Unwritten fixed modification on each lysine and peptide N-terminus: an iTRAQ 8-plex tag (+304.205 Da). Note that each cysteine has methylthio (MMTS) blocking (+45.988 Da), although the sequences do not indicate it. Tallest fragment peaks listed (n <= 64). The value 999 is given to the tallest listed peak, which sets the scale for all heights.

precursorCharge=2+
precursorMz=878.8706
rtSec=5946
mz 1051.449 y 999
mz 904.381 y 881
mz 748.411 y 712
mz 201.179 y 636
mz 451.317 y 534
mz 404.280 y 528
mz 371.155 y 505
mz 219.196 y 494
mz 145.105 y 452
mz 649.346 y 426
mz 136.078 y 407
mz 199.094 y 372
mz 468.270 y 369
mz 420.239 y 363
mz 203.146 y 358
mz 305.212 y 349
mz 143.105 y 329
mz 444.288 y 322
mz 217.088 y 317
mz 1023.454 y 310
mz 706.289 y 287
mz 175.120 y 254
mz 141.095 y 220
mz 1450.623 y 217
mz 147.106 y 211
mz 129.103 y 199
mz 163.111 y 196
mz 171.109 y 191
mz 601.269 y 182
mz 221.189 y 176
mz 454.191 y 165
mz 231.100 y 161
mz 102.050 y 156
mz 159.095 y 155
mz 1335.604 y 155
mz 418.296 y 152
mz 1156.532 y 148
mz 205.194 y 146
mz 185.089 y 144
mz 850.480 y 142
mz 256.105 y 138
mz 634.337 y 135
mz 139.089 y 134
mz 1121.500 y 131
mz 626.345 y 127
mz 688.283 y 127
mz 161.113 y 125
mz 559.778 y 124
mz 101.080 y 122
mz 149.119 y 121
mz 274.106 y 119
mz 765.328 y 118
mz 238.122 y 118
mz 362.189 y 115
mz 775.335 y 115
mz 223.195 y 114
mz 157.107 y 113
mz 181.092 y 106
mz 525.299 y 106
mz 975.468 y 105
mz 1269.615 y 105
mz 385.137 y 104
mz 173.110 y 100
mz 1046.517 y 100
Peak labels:
m/z 136.08: imm(Y)
m/z 305.21: tag ion
m/z 371.16: internal PTGD
m/z 468.27: b_1
m/z 525.30: b_2
m/z 626.35: b_3
m/z 688.28: y_7-H2O
m/z 706.29: y_7
m/z 775.34: b_4
m/z 904.38: b_5
m/z 1023.45: a_6
m/z 1051.45: b_6
Candidates, best first:
- YGTCEFPTGDTES - 0.99
Molecular formula: C67[13C]7H109N16[15N]O28S2 | Matched intensity: 28% | Bonds covered: 6 of 12 | Protein: glucan endo-1,3-beta-D-glucosidase (Lalb_Chr10g0105611, A0A6A4PXC6) | Order taken from the database: P7-S13
Probably mixed in: DVDEINGCDIGVR (2+), giving y_4 444.29, b_3 634.34, y_10 1121.50, y_12 1335.60

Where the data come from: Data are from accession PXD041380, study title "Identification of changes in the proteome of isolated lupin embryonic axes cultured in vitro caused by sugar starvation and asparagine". Species listed for the study: Lupinus albus and Lupinus mutabilis. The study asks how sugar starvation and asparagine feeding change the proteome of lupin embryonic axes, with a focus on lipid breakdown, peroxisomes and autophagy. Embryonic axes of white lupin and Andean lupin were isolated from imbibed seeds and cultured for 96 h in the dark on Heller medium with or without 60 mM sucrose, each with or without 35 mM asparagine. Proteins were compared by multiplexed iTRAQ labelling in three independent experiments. Sample conditions: material: embryonic axes; time: 96 h in vitro culture; medium: Heller medium. The peptides come from proteins digested with trypsin. Measurements were performed with Q Exactive as the instrument.